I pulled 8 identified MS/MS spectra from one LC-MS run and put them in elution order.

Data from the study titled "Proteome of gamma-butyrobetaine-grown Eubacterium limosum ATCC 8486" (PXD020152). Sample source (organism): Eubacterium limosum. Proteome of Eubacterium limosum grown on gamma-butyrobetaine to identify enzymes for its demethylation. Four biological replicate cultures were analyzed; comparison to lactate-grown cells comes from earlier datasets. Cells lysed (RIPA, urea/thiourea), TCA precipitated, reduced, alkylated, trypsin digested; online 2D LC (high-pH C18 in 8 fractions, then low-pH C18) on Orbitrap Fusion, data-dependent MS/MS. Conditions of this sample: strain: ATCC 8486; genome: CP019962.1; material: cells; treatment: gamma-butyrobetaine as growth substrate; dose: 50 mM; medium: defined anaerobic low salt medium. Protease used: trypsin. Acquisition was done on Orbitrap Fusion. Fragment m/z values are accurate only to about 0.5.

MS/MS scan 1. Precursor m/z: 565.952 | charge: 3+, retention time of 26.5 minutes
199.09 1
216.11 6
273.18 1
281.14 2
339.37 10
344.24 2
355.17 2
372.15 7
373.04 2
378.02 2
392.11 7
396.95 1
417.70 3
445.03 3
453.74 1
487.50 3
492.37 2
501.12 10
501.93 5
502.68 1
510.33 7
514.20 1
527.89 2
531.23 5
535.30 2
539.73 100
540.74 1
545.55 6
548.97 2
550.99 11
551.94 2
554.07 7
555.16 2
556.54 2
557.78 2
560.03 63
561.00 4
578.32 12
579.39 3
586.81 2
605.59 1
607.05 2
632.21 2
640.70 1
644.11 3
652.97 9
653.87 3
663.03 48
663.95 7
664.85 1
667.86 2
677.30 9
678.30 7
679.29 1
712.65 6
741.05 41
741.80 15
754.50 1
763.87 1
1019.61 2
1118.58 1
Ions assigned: 392.11 -> y3+ +GC[Carbamidomethyl]R; 578.32 -> y4+ +W; 677.30 -> y5+ +V; 339.37 -> y5++; 663.03 -> y11++; 741.05 -> y13++ +GV; 216.11 -> b2+ +NT; 372.15 -> b4+ +GV; 510.33 -> b10++; 1118.58 -> b11+ +V; 652.97 -> b12++ +W; 355.17 -> b4-NH3+; 501.12 -> b10-H2O++; 550.99 -> b11-H2O++; 373.04 -> b4+ isotope; 579.39 -> y4+ isotope
Assignment: NTGVPVHNSIVWGC[Carbamidomethyl]R, high
PTMs: carbamidomethylation on C14
Chemical formula: C73H114N24O21S
Share of listed intensity explained: 39%

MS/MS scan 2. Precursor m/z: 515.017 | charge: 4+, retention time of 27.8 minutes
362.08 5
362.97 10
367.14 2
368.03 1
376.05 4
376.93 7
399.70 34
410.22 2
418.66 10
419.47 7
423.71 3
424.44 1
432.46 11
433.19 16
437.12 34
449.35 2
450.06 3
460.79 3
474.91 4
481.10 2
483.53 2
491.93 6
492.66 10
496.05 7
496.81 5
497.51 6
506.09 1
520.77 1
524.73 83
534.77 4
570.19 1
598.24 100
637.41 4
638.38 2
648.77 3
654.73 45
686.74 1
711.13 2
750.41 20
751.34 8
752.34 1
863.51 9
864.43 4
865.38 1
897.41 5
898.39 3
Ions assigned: 524.73 -> y10++; 598.24 -> y11++ +F; 654.73 -> y12++ +I; 711.13 -> y13++ +I; 437.12 -> b6+; 637.41 -> b8+ +SL; 750.41 -> b9+ +I; 863.51 -> b10+ +I; 432.46 -> b10++; 362.08 -> b5-H2O+; 638.38 -> b8+ isotope; 751.34 -> b9+ isotope; 864.43 -> b10+ isotope
Assignment: GGAGHGSLIIFGAEDVSDAKR, fairly high
PTMs: none
Chemical formula: C88H141N27O30
Share of listed intensity explained: 66%
From protein: Microcompartment protein PduB (pduB, A0A0U3E083)
Protein positions: 109-129
Taxon: Eubacterium limosum

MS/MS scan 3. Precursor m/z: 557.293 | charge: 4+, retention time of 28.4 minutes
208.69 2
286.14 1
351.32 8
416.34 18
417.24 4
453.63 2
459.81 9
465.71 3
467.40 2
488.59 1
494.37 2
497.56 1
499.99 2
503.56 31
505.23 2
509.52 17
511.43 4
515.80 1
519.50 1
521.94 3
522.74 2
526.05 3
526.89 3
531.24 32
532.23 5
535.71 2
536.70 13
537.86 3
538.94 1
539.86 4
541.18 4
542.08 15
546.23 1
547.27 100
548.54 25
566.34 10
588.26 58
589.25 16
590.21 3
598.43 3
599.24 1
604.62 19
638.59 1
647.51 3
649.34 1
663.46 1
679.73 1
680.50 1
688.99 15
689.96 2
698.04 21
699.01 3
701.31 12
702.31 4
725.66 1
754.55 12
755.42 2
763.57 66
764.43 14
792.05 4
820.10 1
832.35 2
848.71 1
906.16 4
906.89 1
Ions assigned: 416.34 -> y4+; 531.24 -> y5+ +D; 588.26 -> y6+ +G; 701.31 -> y7+ +I; 351.32 -> y7++; 511.43 -> b9++; 539.86 -> b10++ +G; 647.51 -> b13++ +GGT; 698.04 -> b14++ +T; 763.57 -> b15++ +M; 509.52 -> b15+++; 547.27 -> b16+++ +I; 906.16 -> b18++ +GD; 604.62 -> b18+++; 688.99 -> b14-H2O++; 754.55 -> b15-H2O++; 417.24 -> y4+ isotope; 532.23 -> y5+ isotope; 589.25 -> y6+ isotope; 702.31 -> y7+ isotope
Assignment: YGHRPIALIGGGTTMIGDPSGR, fairly high
PTMs: none
Chemical formula: C96H156N30O29S
Share of listed intensity explained: 69%
From protein: Tyrosine--tRNA ligase (tyrS, A0ABT5USK4)
Protein positions: 62-83
Taxon: Eubacterium limosum

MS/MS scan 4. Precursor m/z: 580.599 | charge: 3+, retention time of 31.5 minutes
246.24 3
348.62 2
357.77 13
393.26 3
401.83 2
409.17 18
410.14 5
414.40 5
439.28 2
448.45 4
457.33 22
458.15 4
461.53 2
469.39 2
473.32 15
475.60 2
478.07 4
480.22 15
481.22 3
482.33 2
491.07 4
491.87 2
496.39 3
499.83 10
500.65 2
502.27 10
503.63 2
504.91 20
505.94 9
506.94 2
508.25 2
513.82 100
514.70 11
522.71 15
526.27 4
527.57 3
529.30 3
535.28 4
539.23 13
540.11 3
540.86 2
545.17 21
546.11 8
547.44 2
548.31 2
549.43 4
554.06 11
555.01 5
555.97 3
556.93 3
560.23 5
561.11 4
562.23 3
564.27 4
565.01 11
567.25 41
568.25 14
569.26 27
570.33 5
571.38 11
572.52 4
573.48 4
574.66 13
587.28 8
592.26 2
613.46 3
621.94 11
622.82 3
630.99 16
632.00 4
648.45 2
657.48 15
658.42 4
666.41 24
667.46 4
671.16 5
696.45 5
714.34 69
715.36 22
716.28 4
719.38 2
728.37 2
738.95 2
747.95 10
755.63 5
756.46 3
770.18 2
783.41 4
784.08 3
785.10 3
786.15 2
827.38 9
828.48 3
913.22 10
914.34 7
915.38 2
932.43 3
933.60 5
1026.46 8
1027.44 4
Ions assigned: 246.24 -> y2+ +AR; 409.17 -> y3+ +Y; 480.22 -> y4+ +A; 567.25 -> y5+ +S; 714.34 -> y6+ +F; 357.77 -> y6++; 827.38 -> y7+ +L; 671.16 -> b6+; 913.22 -> b8+ +NQ; 457.33 -> b8++; 1026.46 -> b9+ +L; 513.82 -> b9++; 630.99 -> b11++ +FS; 666.41 -> b12++ +A; 747.95 -> b13++ +Y; 504.91 -> b9-H2O++; 621.94 -> b11-H2O++; 657.48 -> b12-H2O++; 574.66 -> prec-H2O+++; 410.14 -> y3+ isotope; 481.22 -> y4+ isotope; 568.25 -> y5+ isotope; 715.36 -> y6+ isotope; 828.48 -> y7+ isotope; 914.34 -> b8+ isotope; 1027.44 -> b9+ isotope
Assignment: DHADTMNQLFSAYAR, high
PTMs: none
Chemical formula: C74H110N22O25S
Share of listed intensity explained: 56%

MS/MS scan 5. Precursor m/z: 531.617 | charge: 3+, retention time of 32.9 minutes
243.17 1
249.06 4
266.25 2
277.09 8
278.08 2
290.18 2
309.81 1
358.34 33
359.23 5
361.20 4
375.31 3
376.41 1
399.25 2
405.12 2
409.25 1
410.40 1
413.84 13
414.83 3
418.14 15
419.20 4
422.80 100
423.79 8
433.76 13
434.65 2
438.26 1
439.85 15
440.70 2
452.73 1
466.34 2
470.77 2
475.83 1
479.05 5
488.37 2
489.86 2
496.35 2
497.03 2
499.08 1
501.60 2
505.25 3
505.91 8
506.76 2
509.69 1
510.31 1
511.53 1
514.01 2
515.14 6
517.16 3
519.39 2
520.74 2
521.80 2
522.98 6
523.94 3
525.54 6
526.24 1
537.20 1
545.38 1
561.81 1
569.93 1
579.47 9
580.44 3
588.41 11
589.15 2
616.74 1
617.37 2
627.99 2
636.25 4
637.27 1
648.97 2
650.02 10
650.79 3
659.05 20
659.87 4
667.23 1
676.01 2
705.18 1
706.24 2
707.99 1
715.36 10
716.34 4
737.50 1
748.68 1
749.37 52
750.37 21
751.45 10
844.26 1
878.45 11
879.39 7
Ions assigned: 361.20 -> y3+ +ADR; 418.14 -> y4+ +G; 358.34 -> y7++ +PSL; 422.80 -> y8++ +E; 659.05 -> y12++; 277.09 -> b2+ +YL; 636.25 -> b5+ +PYV; 749.37 -> b6+ +I; 878.45 -> b7+ +E; 439.85 -> b7++; 588.41 -> b10++ +PSL; 413.84 -> y8-H2O++; 650.02 -> y12-H2O++; 579.47 -> b10-H2O++; 249.06 -> a2+; 715.36 -> y7+ or y13++; 419.20 -> y4+ isotope; 637.27 -> b5+ isotope; 750.37 -> b6+ isotope; 879.39 -> b7+ isotope
Assignment: YLPYVIEPSLGADR, high
PTMs: none
Chemical formula: C74H113N17O22
Share of listed intensity explained: 67%
From protein: Glycine--tRNA ligase (glyQS, A0AAC9QTM0)
Protein positions: 323-336
Taxon: Eubacterium limosum

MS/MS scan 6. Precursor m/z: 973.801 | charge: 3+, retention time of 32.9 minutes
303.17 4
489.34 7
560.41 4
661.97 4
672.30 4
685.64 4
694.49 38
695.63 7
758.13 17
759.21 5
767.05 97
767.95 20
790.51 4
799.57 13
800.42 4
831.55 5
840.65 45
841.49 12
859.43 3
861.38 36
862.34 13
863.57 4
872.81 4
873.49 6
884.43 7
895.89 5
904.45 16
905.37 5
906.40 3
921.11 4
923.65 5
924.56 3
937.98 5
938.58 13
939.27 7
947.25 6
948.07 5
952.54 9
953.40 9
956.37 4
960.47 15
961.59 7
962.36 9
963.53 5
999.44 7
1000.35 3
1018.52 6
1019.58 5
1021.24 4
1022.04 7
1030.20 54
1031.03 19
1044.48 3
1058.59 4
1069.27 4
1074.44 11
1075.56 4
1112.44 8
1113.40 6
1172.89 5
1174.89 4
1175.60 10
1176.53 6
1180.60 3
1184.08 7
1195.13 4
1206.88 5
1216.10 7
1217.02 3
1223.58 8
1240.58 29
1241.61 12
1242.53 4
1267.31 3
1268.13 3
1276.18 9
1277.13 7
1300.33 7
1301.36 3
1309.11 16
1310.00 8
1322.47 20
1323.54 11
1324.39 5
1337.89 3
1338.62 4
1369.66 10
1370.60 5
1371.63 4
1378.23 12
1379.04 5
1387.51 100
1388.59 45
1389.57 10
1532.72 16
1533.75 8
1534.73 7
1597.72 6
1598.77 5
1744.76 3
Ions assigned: 303.17 -> y3+ +GVK; 489.34 -> y4+ +W; 560.41 -> y5+ +A; 861.38 -> y8+ +GDE; 960.47 -> y9+ +V; 1074.44 -> y10+ +N; 1175.60 -> y11+ +T; 1322.47 -> y12+ +M[Oxidation]; 1532.72 -> y14+ +PI; 767.05 -> y14++; 840.65 -> y15++ +M[Oxidation]; 904.45 -> y16++ +Q; 1018.52 -> y18++ +DL; 1276.18 -> y23++; 884.43 -> b9+; 999.44 -> b10+ +D; 1112.44 -> b11+ +L; 1240.58 -> b12+ +Q; 694.49 -> b13++ +M[Oxidation]; 1597.72 -> b15+ +PI; 799.57 -> b15++; 1744.76 -> b16+ +M[Oxidation]; 1030.20 -> b19++ +TNV; 1058.59 -> b20++ +G; 1180.60 -> b22++ +DE; 1216.10 -> b23++ +A; 1309.11 -> b24++ +W; 672.30 -> y6-NH3+; 1223.58 -> b12-NH3+; 1369.66 -> b13-H2O+; 1378.23 -> b26-H2O++; 1387.51 -> b26++ or b13+; 862.34 -> y8+ isotope; 961.59 -> y9+ isotope; 1000.35 -> b10+ isotope; 1075.56 -> y10+ isotope; 1113.40 -> b11+ isotope; 1176.53 -> y11+ isotope; 1241.61 -> b12+ isotope; 1323.54 -> y12+ isotope; 1533.75 -> y14+ isotope; 1598.77 -> b15+ isotope
Assignment: LAALGQNDTDLQM[Oxidation]PIM[Oxidation]TNVGDEAWGVK, high
PTMs: oxidation on M13 and oxidation on M16
Chemical formula: C124H199N33O44S2
Share of listed intensity explained: 64%
From protein: Acetyl-CoA decarbonylase/synthase complex subunit delta (acsD, A0AAC9QTQ6)
Protein positions: 227-253
Taxon: Eubacterium limosum

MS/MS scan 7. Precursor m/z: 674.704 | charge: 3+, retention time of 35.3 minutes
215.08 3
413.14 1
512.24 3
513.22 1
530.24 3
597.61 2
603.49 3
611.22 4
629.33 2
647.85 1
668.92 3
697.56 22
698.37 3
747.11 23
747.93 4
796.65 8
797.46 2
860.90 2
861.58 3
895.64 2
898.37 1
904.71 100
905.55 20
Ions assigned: 697.56 -> y13++; 747.11 -> y14++ +V; 796.65 -> y15++ +V; 904.71 -> y17++ +SE; 603.49 -> y17+++; 215.08 -> b2+ +TI; 530.24 -> b5+ +SEV; 629.33 -> b6+ +V; 895.64 -> y17-H2O++; 512.24 -> b5-H2O+; 513.22 -> b5-H2O+ isotope
Assignment: TISEVVGPLMLVDHVEGVK, fairly high
PTMs: none
Chemical formula: C90H152N22O28S
Share of listed intensity explained: 79%

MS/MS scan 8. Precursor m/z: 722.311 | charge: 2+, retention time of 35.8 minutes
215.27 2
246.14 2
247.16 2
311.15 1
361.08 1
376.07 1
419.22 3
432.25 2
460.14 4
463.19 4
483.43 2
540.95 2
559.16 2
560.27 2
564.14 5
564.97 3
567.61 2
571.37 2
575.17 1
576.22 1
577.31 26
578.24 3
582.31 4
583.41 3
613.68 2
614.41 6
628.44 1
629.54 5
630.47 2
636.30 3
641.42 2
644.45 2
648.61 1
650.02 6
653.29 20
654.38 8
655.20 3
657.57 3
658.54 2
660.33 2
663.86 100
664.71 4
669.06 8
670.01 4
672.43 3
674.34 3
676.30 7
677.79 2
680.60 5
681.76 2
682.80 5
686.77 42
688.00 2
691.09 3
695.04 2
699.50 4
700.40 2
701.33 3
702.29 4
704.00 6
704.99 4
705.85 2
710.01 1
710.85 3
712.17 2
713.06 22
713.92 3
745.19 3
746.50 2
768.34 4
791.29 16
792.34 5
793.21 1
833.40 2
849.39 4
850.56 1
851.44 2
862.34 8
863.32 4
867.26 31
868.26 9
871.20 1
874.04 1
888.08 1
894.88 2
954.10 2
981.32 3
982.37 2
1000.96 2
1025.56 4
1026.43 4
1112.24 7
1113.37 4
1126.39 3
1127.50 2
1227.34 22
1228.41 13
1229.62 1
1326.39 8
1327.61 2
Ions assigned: 463.19 -> y4+; 577.31 -> y5+ +N; 676.30 -> y6+ +V; 791.29 -> y7+ +D; 862.34 -> y8+ +A; 1126.39 -> y10+ +TY; 419.22 -> b4+; 582.31 -> b5+ +Y; 653.29 -> b6+ +A; 768.34 -> b7+ +D; 867.26 -> b8+ +V; 981.32 -> b9+ +N; 1112.24 -> b10+ +M; 1227.34 -> b11+ +D; 1326.39 -> b12+ +V; 560.27 -> y5-NH3+; 564.14 -> b5-H2O+; 849.39 -> b8-H2O+; 713.06 -> prec-H2O++; 578.24 -> y5+ isotope; 654.38 -> b6+ isotope; 792.34 -> y7+ isotope; 850.56 -> b8-H2O+ isotope; 863.32 -> y8+ isotope; 868.26 -> b8+ isotope; 982.37 -> b9+ isotope; 1113.37 -> b10+ isotope; 1127.50 -> y10+ isotope; 1228.41 -> b11+ isotope
Assignment: DMATYADVNMDVV, high
PTMs: none
Chemical formula: C60H94N14O23S2
Share of listed intensity explained: 44%